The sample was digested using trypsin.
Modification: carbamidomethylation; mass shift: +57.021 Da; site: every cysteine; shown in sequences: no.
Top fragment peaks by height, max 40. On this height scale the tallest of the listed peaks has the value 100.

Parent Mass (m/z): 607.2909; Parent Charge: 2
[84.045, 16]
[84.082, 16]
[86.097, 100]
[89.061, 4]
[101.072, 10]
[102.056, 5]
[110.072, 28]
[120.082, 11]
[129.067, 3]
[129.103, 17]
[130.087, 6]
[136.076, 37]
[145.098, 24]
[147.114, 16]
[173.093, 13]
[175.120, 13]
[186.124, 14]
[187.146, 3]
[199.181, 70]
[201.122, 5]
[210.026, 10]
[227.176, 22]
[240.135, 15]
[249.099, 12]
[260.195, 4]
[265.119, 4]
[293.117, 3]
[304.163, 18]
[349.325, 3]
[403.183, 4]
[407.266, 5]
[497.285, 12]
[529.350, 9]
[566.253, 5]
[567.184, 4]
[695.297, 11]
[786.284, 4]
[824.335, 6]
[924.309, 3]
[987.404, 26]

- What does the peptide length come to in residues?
  A total of 9 residues.

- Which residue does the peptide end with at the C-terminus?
  Arginine, symbol R.

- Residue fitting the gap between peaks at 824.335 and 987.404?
  The gap amounts to 163.069; the matching residue is tyrosine (Y) at residue mass 163.063.

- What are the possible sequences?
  {"IIYEEFDER": "99%"}

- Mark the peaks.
  immonium E-H2O (84.05); immonium L/I (86.10); immonium E (102.06); immonium F (120.08); immonium Y (136.08); y(1) (175.12); a(2) (199.18); b(2) (227.18); y(2) (304.16); y(4) (566.25); y(5) (695.30); y(6) (824.34); y(7) (987.40)

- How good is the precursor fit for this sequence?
  Calc. m/z 607.2904, error +0.8 ppm.

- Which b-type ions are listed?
  b2.